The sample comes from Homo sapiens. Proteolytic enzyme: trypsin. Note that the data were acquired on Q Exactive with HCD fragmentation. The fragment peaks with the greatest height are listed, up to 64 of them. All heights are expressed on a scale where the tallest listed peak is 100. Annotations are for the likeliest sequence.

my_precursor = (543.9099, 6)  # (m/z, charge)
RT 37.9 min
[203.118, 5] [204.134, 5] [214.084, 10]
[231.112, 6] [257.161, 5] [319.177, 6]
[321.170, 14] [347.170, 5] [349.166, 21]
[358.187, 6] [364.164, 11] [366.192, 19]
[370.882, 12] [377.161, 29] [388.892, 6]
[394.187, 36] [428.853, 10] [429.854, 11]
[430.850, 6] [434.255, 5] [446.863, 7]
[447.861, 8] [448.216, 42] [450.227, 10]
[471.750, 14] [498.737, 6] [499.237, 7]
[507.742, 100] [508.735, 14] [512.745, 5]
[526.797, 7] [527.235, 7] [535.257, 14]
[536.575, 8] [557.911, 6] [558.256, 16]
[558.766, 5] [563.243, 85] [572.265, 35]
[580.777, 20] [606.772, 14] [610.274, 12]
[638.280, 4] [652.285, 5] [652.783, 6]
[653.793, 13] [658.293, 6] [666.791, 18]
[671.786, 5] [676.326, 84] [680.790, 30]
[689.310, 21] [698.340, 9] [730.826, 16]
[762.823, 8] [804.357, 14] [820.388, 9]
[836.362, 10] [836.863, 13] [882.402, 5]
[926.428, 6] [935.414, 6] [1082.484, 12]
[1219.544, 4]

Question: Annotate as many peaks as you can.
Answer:
204.134	y2 +GK
364.164	y3 +C(+57.02)
820.388	y6 +RHY
935.414	y7 +D
1082.484	y8 +F
1219.544	y9 +H
610.274	y9++
653.793	y10++ +S
689.310	y11++ +A
762.823	y12++ +M(+15.99)
836.362	y13++ +F
557.911	y13+++
358.187	b5++
450.227	b7++ +PS
507.742	b8++ +D
572.265	b9++ +E
652.285	b10++ +C(+57.02)
680.790	b11++ +G
730.826	y12-CH4SO++
804.357	y13-CH4SO++
698.340	b5-NH3
498.737	b8-H2O++
671.786	b11-H2O++
499.237	b8-H2O++ isotope
652.783	b10++ isotope
836.863	y13++ isotope

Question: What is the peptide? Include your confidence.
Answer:
1. LRREC(+57.02)PSDEC(+57.02)GAGVFM(+15.99)ASHFDRHYC(+57.02)GK (confidence 99%)

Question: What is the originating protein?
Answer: Ubiquitin-ribosomal protein eS31 fusion protein (RPS27A, P62979), residues 117 to 143.

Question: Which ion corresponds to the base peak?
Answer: At m/z 507.742: b8++, corresponding to the first 8 residues (LRRECPSD), charge 2+.

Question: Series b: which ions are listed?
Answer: b5, b7, b8, b9, b10 and b11.

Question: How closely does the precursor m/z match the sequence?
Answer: The deviation from the calculated m/z of 543.9075 is +4.5 ppm.